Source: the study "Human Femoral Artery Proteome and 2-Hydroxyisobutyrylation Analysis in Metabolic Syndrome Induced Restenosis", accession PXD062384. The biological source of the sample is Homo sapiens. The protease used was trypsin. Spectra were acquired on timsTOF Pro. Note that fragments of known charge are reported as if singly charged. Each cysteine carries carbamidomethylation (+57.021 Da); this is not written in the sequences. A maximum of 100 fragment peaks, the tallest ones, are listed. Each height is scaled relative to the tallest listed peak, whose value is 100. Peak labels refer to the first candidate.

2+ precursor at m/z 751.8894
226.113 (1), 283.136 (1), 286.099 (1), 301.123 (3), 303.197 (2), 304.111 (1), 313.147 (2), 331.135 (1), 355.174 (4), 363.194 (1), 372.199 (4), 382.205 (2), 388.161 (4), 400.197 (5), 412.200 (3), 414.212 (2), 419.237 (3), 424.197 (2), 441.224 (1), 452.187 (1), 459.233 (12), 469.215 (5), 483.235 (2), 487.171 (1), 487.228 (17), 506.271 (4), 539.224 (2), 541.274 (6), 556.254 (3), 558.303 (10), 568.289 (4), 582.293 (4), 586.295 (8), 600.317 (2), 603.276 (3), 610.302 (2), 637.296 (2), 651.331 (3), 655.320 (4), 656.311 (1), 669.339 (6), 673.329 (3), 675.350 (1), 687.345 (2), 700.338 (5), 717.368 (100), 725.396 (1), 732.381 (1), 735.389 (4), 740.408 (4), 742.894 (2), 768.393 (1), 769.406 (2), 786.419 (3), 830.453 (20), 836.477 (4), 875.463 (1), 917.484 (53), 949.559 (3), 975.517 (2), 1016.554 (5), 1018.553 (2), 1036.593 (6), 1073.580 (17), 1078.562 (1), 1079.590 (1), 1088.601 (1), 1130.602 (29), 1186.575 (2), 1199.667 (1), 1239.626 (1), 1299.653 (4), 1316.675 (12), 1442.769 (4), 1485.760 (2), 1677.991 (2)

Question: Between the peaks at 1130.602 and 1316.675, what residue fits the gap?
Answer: A gap of 186.073 fits tryptophan (W), residue mass 186.079.

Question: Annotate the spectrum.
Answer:
717.368,y6
917.484,y8
1130.602,y11
830.453,y7
1073.580,y10
487.228,b5
459.233,a5
1316.675,y12
558.303,a6
586.295,b6
1016.554,y9
469.215,b5-18
700.338,y6-17
400.197,int WGGV
568.289,b6-18
1299.653,y12-17
388.161,int SWGG
506.271,y4
655.320,b7-18
355.174,b3-18
412.200,b4-18
419.237,y3
673.329,b7
786.419,b8
742.894,p-18^2
768.393,b8-18

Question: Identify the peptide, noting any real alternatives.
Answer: VSWGGVSIPNSPFR
Chance of being right: 99%

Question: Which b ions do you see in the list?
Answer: b5, b6, b7 and b8.

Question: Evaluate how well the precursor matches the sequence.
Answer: The theoretical m/z is 751.8912, which gives an error of -2.3 ppm.

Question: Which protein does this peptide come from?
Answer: Filamin-A (FLNA, P21333), residues 747 to 760.

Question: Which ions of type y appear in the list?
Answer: y3, y4, y6, y7, y8, y9, y10, y11 and y12.